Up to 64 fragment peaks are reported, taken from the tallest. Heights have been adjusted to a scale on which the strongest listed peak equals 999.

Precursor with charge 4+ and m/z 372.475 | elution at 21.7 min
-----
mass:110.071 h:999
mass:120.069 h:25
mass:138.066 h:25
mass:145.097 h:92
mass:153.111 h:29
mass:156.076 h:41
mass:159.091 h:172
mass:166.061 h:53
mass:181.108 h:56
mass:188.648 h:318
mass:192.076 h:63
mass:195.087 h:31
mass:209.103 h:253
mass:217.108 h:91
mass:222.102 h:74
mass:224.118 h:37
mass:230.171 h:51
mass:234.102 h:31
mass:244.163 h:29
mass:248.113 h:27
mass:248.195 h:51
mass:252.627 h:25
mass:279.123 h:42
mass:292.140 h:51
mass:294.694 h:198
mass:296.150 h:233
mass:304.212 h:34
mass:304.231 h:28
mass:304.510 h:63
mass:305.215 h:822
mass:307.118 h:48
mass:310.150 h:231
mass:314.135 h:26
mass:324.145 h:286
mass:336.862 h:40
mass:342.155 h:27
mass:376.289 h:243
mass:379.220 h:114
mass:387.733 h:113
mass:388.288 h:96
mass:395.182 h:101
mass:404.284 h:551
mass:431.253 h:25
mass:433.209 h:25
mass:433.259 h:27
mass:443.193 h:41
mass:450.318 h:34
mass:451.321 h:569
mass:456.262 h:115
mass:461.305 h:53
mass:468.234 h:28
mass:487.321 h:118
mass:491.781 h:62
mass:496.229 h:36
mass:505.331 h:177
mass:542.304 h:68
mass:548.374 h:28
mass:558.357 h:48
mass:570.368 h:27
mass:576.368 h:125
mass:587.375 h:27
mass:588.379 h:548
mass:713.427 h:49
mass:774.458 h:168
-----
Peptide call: [+304.2071]-VTAHWHK[+304.2071] (near certain, 99%)
Formula: C57[13C]14H109N15[15N]4O15 | Calculated monoisotopic mass: 1485.8702 Da | Share of listed intensity explained: 80% | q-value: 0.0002 | Organism: Homo sapiens | Precursor neutral mass: 1485.871 Da | Order not fixed by the main ion series: none
Peaks accounted for:
110.071: imm(H)
159.091: imm(W)
181.108: AH-CO internal
209.103: AH internal
292.140: TAH-H2O internal
294.694: y2^2
296.150: HW-CO internal
304.510: y4^3
305.215: whole tag
310.150: TAH internal
324.145: HW internal
376.289: a1
379.220: y3-NH3^2
387.733: y3^2
395.182: AHW internal
404.284: b1
451.321: y1
456.262: y4^2
487.321: b2-H2O
491.781: y5^2
496.229: TAHW internal
505.331: b2
542.304: y6^2
548.374: a3
558.357: b3-H2O
570.368: y2-H2O
576.368: b3
588.379: y2
713.427: b4
774.458: y3

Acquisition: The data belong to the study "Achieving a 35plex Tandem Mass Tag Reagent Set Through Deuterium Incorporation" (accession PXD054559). The specimen is from Homo sapiens. The sample: material: cells. The digest was prepared with trypsin. Fragmentation by HCD.